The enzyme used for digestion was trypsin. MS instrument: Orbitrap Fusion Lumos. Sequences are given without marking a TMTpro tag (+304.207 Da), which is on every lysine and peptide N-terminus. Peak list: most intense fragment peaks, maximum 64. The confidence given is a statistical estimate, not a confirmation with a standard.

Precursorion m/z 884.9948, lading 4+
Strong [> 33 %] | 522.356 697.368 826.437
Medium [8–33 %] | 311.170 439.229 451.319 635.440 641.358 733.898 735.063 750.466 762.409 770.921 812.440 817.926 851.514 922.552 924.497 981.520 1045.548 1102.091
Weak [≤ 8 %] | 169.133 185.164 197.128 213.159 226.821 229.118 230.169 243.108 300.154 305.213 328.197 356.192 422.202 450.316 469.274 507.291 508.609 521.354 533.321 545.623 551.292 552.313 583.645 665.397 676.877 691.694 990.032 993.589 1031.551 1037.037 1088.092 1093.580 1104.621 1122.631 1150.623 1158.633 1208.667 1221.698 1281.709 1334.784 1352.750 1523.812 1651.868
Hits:
- RLVTYQTDANGQPVNQILVEAATDIAK: secure, 99%
Mass error: +0.2 ppm | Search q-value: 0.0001 | Observed mass: 3535.950 Da | Residues whose order the peaks leave open: R1-Q6, T7-D8, P13-V14
Ion assignments: 169.133 int PV-CO, 185.164 int LV-CO, 197.128 int PV, 213.159 int LV, 229.118 int VE, 243.108 int NQ, 300.154 int VEA, 305.213 intact tag, 311.170 int PVN, 356.192 int NQI, 439.229 int QPVN, 451.319 y1+, 469.274 int NQIL, 522.356 y2+, 533.321 b6++, 552.313 int PVNQI, 635.440 y3+, 641.358 b8++, 665.397 int PVNQIL, 676.877 b9++, 733.898 b10++, 750.466 y4+, 762.409 b11++, 817.926 b12-NH3++, 826.437 b12++, 851.514 y5+, 922.552 y6+, 924.497 b14++, 981.520 b15++, 993.589 y7+, 1037.037 b16-NH3++, 1045.548 b16++, 1093.580 b17-NH3++, 1102.091 b17++, 1104.621 y8-H2O+, 1122.631 y8+, 1158.633 b18++, 1221.698 y9+, 1281.709 b8+, 1334.784 y10+, 1352.750 b9+, 1523.812 b11+, 1651.868 b12+